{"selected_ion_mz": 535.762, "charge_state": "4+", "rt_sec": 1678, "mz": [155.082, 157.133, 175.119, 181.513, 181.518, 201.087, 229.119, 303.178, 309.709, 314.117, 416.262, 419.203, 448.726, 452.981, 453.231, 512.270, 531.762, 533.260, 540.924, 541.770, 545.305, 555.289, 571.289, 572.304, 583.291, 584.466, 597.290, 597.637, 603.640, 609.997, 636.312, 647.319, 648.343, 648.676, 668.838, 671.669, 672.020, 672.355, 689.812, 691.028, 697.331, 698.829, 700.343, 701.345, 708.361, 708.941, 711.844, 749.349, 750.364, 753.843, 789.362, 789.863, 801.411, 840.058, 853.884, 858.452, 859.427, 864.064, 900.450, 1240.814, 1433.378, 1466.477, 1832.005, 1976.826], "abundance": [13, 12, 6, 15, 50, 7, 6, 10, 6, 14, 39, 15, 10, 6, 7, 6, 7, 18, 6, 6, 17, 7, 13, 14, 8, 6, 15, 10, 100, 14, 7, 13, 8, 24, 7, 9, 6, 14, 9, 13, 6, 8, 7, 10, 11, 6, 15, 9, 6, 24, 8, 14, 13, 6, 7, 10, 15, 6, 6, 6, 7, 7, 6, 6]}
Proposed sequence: EAMPGRYPEHLDQAELQR
Confidence: very strong, 99%
PTMs: none
Share of listed intensity explained: 41%
Species: Chlamydomonas reinhardtii
Order not shown by the fragments: E1-A2, G5-E9, H10-L11, D12-A14
Explained peaks:
ion	m/z
y1	175.119
b2	201.087
y2	303.178
b3-H2O	314.117
y3	416.262
y15^4+	452.981
y15^4+ iso1	453.231
y4	545.305
y9^2+	555.289
y14^3+	571.289
y15^3+	603.640
y16^3+	647.319
b12-H2O^2+	689.812
int(PGRYPE)	700.343
b13-H2O^2+	753.843
b14-H2O^2+	789.362
b14-H2O^2+ iso1	789.863
b15-H2O^2+	853.884
y7	859.427

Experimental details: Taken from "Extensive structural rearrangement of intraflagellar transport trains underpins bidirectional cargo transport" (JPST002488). Species sampled: Chlamydomonas reinhardtii. Proteolytic enzyme: trypsin. Data were collected on Orbitrap Eclipse.